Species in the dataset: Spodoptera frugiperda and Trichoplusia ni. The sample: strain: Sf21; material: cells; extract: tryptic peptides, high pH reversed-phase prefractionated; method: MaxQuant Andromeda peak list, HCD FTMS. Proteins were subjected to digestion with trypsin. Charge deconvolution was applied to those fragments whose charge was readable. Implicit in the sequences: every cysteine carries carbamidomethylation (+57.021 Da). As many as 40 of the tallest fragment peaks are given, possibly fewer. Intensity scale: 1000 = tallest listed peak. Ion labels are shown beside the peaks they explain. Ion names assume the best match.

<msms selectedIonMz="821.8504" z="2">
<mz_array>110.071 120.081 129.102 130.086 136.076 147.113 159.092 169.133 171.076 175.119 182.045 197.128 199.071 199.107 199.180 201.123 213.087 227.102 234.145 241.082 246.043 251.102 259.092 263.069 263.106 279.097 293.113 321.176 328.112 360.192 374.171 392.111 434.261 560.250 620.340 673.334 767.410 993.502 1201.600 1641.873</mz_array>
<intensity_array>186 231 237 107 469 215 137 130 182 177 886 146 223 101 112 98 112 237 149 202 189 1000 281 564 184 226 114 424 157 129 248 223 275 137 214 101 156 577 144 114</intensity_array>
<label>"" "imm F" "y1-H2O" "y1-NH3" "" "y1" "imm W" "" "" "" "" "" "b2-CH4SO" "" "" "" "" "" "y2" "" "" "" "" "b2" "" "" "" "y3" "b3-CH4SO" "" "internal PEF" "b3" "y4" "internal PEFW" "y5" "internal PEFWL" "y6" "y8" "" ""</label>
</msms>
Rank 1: DM[Oxidation]EEEPEFWLSSK 99%
Mods: oxidation on M2
Chemical formula: C72H103N15O27S
Monoisotopic mass: 1641.6869 Da
Precursor error: -0.4 ppm
Matched intensity: 45%
Precursor neutral mass: 1641.686 Da
Order not shown by the fragments: D1-M2, P6-E7